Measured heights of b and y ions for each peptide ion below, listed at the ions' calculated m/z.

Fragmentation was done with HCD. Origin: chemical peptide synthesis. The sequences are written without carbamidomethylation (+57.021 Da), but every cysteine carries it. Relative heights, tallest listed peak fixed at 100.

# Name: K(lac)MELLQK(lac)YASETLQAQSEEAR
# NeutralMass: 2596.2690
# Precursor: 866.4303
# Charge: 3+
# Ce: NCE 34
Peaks
[175.12,100] y1
[246.16,25] y2
[332.16,19] b2
[461.21,28] b3
[591.27,38] y5
[687.37,24] b5
[719.33,35] y6
[790.37,58] y7
[918.43,77] y8
[1015.55,29] b7
[1132.56,31] y10
[1348.63,38] y12
//

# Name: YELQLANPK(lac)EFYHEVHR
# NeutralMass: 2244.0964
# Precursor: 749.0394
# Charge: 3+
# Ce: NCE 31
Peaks
[175.12,77] y1
[293.11,100] b2
[312.18,27] y2
[406.20,21] b3
[534.26,22] b4
[540.29,21] y4
[647.34,5] b5
[677.35,19] y5
[707.35,71] y10²⁺
[718.38,10] b6
[764.37,21] y11²⁺
[799.89,21] y12²⁺
[840.41,26] y6
[853.41,8] b13²⁺
[856.43,47] y13²⁺
[920.46,14] y14²⁺
[929.47,49] b8
[977.00,16] y15²⁺
[987.48,44] y7
[1041.52,2] y16²⁺
[1116.52,25] y8
[1258.63,1] b10
[1316.64,11] y9
[1413.69,15] y10
[1527.73,3] y11
[1598.77,5] y12
//

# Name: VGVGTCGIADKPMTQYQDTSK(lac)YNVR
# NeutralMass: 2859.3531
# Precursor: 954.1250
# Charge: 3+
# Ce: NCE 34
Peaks
[157.10,35] b2
[175.12,100] y1
[256.17,18] b3
[388.23,26] y3
[551.29,30] y4
[751.41,29] y5
[838.44,51] y6
[901.92,26] y14²⁺
[939.49,84] y7
[965.97,28] y15²⁺
[1054.52,93] y8
[1059.00,22] y17²⁺
[1144.05,19] y19²⁺
[1182.57,94] y9
[1286.62,21] b13
[1345.64,72] y10
[1473.70,41] y11
[1574.74,46] y12
[1705.79,19] y13
[1802.84,71] y14
//

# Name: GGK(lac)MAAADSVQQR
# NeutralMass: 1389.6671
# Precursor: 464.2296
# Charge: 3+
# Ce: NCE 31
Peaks
[115.05,4] b2
[175.12,49] y1
[216.12,3] y3²⁺
[265.66,4] y4²⁺
[294.64,2] b6²⁺
[303.18,19] y2
[309.17,1] y5²⁺
[315.17,37] b3
[330.16,7] b7²⁺
[366.69,3] y6²⁺
[402.20,3] y7²⁺
[431.19,2] b9²⁺
[431.24,100] y3
[446.21,27] b4
[517.24,22] b5
[530.30,40] y4
[544.76,1] b11²⁺
[588.28,37] b6
[617.34,45] y5
[659.32,8] b7
[667.33,1] y12²⁺
[732.36,35] y6
[774.35,3] b8
[803.40,9] y7
[861.38,3] b9
[874.44,1] y8
[945.47,1] y9
[960.45,1] b10
//

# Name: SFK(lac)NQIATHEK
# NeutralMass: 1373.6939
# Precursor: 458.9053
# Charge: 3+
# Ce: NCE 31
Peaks
[147.11,40] y1
[207.11,89] y3²⁺
[218.12,1] b3²⁺
[235.11,15] b2
[257.63,2] y4²⁺
[275.14,12] b4²⁺
[276.16,14] y2
[293.15,7] y5²⁺
[339.17,9] b5²⁺
[349.70,3] y6²⁺
[395.71,2] b6²⁺
[413.21,18] y3
[435.22,28] b3
[470.75,4] y8²⁺
[514.26,32] y4
[549.27,15] b4
[570.80,14] y9²⁺
[585.30,100] y5
[644.34,2] y10²⁺
[677.33,21] b5
[698.38,15] y6
[826.44,6] y7
[861.45,1] b7
[940.48,4] y8
//

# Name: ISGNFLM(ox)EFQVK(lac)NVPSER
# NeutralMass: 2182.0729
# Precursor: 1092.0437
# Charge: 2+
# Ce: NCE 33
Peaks
[175.12,51] y1
[372.19,8] b4
[488.25,100] y4
[519.26,8] b5
[587.31,23] y5
[701.36,32] y6
[901.47,34] y7
[1000.54,20] y8
[1128.60,28] y9
[1275.67,32] y10
[1404.71,28] y11
//

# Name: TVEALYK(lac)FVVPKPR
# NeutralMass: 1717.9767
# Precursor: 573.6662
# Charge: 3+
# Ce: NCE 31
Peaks
[175.12,56] y1
[201.12,99] b2
[249.16,12] y4²⁺
[272.17,37] y2
[298.70,5] y5²⁺
[330.17,22] b3
[400.27,11] y3
[401.20,11] b4
[421.77,1] y7²⁺
[439.24,5] b7²⁺
[497.32,100] y4
[512.77,3] b8²⁺
[521.82,12] y8²⁺
[562.31,34] b9²⁺
[596.39,45] y5
[603.36,22] y9²⁺
[659.90,6] y10²⁺
[677.35,9] b6
[695.46,44] y6
[724.41,1] b12²⁺
[759.94,26] y12²⁺
[809.47,6] y13²⁺
[842.52,66] y7
[1024.54,2] b8
[1042.64,25] y8
[1205.70,7] y9
//

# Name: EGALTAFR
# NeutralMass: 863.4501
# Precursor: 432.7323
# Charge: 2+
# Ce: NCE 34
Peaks
[175.12,35] y1
[187.07,14] b2
[258.11,7] b3
[322.19,17] y2
[393.22,43] y3
[494.27,100] y4
[607.36,27] y5
[678.39,9] y6
[735.41,11] y7
//

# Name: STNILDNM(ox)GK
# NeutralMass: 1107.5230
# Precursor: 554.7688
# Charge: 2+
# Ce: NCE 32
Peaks
[147.11,44] y1
[189.09,26] b2
[204.13,10] y2
[303.13,50] b3
[347.17,4] y6²⁺
[351.17,9] y3
[416.21,5] b4
[465.21,22] y4
[511.25,15] y9²⁺
[529.30,3] b5
[580.24,25] y5
[693.32,100] y6
[806.41,11] y7
[920.45,19] y8
//

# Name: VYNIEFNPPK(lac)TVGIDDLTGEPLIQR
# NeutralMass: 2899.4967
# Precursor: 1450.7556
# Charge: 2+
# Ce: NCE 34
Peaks
[175.12,14] y1
[263.14,19] b2
[303.18,15] y2
[377.18,50] b3
[416.26,6] y3
[490.27,10] b4
[619.31,8] b5
[626.40,71] y5
[755.44,5] y6
[766.38,7] b6
[812.46,20] y7
[913.51,17] y8
[914.00,2] y16²⁺
[962.52,6] y17²⁺
[1011.05,100] y18²⁺
[1026.59,33] y9
[1141.60,33] y20²⁺
[1141.62,33] y10
[1256.65,21] y11
[1369.73,7] y12
[1426.75,48] y13
[1525.82,20] y14
[1626.87,20] y15
[1826.99,4] y16
[1924.04,13] y17
//

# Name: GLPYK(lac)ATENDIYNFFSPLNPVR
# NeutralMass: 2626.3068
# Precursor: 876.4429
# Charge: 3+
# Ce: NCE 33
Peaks
[171.11,5] b2
[175.12,17] y1
[268.17,6] b3
[348.21,15] y6²⁺
[371.24,26] y3
[391.73,5] y7²⁺
[431.23,3] b4
[485.28,17] y4
[598.37,8] y5
[631.34,15] b5
[695.42,93] y6
[702.38,13] b6
[782.45,94] y7
[803.43,4] b7
[929.52,100] y8
[932.47,4] b8
[1076.59,27] y9
[1161.54,16] b10
[1190.63,36] y10
[1274.63,9] b11
[1353.69,19] y11
//

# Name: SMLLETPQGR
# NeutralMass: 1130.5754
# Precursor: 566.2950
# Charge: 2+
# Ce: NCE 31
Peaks
[175.12,34] y1
[219.08,100] b2
[232.14,3] y2
[279.65,1] y5²⁺
[332.16,41] b3
[360.20,1] y3
[400.72,2] y7²⁺
[445.25,7] b4
[457.25,35] y4
[457.26,35] y8²⁺
[558.30,44] y5
[687.34,87] y6
[800.43,66] y7
[913.51,37] y8
[957.47,4] b9
//